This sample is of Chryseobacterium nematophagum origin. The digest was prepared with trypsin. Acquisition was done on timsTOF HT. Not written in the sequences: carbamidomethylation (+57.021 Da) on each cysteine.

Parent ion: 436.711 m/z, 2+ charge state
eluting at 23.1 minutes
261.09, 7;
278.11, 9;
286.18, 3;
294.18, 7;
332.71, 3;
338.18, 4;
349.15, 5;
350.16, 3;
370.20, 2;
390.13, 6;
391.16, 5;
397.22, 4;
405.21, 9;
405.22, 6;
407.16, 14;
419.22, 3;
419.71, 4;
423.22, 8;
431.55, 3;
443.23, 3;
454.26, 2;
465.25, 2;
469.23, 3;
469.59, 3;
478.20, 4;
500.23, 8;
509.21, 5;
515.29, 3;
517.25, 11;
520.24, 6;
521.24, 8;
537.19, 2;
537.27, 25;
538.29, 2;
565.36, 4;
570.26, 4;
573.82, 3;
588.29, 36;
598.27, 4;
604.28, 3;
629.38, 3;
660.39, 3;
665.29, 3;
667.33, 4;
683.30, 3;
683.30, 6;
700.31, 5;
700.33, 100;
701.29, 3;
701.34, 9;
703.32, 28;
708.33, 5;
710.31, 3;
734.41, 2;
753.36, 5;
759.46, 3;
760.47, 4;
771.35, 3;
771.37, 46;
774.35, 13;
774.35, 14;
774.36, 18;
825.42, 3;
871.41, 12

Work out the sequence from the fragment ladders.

Given a precursor m/z of 436.711 and a charge of 2+, the neutral mass equals 871.407 Da.

The y series goes from the C-terminus, and its starting value is water plus a proton (19.018):
y2 294.18: +275.16 = tentatively F + K, order unknown
y3 423.22: +129.04 = E
y4 537.27: +114.05 = N
y5 700.33: +163.06 = Y
y6 771.37: +71.04 = A
The gap from the last y ion to the whole peptide (MH+) is 101.04, which corresponds to T

So far the sequence reads TAYNE{275.16}, with masses in place of the unread parts.

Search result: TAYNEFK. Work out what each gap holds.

- FK: calculated 275.163, observed 275.16
Total: 871.408 Da calculated, 871.407 Da from the precursor.

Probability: 99%
Assigned peaks: 294.18 y2 | 349.15 internal AYN | 391.16 internal NEF | 405.22 y3-H2O | 407.16 internal YNE | 423.22 y3 | 478.20 internal AYNE | 520.24 y4-NH3 | 537.27 y4 | 683.30 y5-NH3 | 700.33 y5 | 753.36 y6-H2O | 771.37 y6